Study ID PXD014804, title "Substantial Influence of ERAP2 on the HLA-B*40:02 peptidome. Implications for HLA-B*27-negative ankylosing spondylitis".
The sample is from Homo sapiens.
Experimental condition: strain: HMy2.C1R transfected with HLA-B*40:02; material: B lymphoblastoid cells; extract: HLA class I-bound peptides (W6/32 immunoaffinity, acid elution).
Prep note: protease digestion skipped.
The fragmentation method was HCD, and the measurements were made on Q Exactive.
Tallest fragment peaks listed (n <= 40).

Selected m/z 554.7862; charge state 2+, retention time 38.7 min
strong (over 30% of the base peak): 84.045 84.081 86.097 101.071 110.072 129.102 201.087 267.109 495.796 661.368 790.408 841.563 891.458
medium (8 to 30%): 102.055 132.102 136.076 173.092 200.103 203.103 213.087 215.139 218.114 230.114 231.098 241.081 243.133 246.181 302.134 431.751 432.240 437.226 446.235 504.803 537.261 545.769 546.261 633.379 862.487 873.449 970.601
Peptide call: LERYVETQA, 0.98
Mods: none | Calculated monoisotopic mass: 1107.5560 Da | Mass error: +1.6 ppm | Explained intensity: 56% | Bond coverage: 4 of 8 | Measured neutral mass: 1107.558 Da | Order not fixed by the main ion series: L1-E2, R3-V5, Q8-A9
Identified fragments: y2 +QA at 218.114, b2 +LE at 243.133, b5 +RYV at 661.368, b6 +E at 790.408, b7 +T at 891.458, b7²⁺ at 446.235, y2-H2O at 200.103, y2-NH3 at 201.087, y3-NH3 at 302.134, b7-H2O at 873.449, b7-H2O²⁺ at 437.226, a2 at 215.139, ET-CO internal at 203.103, ET-H2O internal at 213.087, TQ internal at 230.114, ET internal at 231.098, imm E-H2O at 84.045, imm L/I at 86.097, imm Q at 101.071, imm E at 102.055, imm Y at 136.076